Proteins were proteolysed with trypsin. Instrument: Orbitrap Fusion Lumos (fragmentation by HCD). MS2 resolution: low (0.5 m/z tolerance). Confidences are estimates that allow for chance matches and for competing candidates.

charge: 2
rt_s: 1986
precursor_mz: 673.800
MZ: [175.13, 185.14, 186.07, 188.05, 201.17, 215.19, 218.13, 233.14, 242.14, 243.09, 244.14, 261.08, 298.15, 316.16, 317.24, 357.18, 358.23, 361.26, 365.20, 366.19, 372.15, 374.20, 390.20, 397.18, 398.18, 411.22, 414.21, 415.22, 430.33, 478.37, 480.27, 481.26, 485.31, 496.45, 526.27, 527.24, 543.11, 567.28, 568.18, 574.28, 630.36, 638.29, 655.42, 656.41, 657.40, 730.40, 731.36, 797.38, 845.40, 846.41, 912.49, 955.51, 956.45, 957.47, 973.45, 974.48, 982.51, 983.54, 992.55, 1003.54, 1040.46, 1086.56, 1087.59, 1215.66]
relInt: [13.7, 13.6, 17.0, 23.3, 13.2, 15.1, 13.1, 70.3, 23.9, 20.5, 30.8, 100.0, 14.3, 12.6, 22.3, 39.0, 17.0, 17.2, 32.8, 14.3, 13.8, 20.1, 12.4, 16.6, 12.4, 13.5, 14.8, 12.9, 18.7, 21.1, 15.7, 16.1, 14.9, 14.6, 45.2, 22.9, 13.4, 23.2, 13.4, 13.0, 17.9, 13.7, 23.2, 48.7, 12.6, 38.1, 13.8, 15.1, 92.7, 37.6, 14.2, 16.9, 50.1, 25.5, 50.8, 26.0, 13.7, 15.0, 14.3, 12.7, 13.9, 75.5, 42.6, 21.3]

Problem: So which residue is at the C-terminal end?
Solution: Lysine, i.e. K.

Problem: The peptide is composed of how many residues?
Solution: Its length is 11 residues.

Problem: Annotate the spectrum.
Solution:
| m/z | ion |
|---|---|
| 218.13 | y2 +AK |
| 365.20 | y3 +F |
| 480.27 | y4 +D |
| 567.28 | y5 +S |
| 730.40 | y6 +Y |
| 845.40 | y7 +D |
| 973.45 | y8 +Q |
| 1086.56 | y9 +L |
| 1215.66 | y10 +E |
| 261.08 | b2 +ME |
| 374.20 | b3 +L |
| 982.51 | b8 |
| 201.17 | y2-17 |
| 956.45 | y8-17 |
| 485.31 | b4-17 |
| 233.14 | a2 |
| 731.36 | y6 M+1 |
| 846.41 | y7 M+1 |
| 957.47 | y8-17 M+1 |
| 974.48 | y8 M+1 |
| 1087.59 | y9 M+1 |

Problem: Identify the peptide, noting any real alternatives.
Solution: MELQDYSDFAK
Reliability: high

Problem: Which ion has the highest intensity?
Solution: m/z 261.08 is labelled b2, which refers to the first 2 residues (ME), charge 1+.

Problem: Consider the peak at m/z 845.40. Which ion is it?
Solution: m/z 845.40 = y7; the last 7 residues (DYSDFAK), charge 1+.

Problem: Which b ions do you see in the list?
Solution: b2, b3 and b8.